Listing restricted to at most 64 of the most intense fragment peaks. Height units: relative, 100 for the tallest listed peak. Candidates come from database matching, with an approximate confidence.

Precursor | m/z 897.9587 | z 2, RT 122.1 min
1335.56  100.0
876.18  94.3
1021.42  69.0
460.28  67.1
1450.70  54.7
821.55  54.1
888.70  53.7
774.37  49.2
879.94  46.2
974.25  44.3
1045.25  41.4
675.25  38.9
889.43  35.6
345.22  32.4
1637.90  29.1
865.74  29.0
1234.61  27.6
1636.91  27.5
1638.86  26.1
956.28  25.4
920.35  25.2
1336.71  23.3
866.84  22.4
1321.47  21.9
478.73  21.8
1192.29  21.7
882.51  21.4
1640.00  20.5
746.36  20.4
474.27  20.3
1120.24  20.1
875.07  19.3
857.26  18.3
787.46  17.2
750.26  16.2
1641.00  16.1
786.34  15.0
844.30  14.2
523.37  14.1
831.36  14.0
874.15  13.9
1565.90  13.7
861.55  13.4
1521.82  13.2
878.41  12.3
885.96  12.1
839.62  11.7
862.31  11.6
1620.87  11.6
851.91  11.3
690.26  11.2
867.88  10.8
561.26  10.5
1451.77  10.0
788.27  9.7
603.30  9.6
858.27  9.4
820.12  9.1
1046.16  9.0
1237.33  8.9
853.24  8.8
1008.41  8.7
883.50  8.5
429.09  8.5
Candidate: [+229.1629]-DDTNVTVAFEEAVR
Estimated confidence: confident, 99%
Close rivals: nothing close
Modifications: a TMT 6/10/11-plex tag on the N-terminus; Molecular formula: C74[13C]4H124N19[15N]O28; Monoisotopic mass: 1793.8998 Da; Mass error: +1.7 ppm; Bonds covered: 12 of 13; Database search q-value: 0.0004; Observed mass: 1793.903 Da
Annotation: 1335.56 y12, 1021.42 y9, 460.28 b2, 1450.70 y13, 821.55 y7, 888.70 precursor-H2O(2+), 774.37 b5, 974.25 b7, 675.25 b4, 345.22 y3 or b1, 1234.61 y11, 920.35 y8, 1336.71 y12 iso1, 1321.47 b10, 746.36 a5, 474.27 y4, 857.26 b6-H2O, 750.26 y6, 1521.82 b12, 1620.87 b13, 561.26 b3, 1451.77 y13 iso1, 603.30 y5

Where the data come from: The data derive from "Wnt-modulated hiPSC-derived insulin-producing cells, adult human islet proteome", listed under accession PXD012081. Source organism: Homo sapiens. Sample details: run type: fraction series; material: hiPSC-derived pancreatic endocrine cells and adult pancreatic islets (mixed in TMT pool); extract: basic pH reversed-phase peptide fraction. Digestion was done with trypsin. Acquired on Orbitrap Fusion with CID. Fragment masses are of low resolution, good to about 0.5 m/z.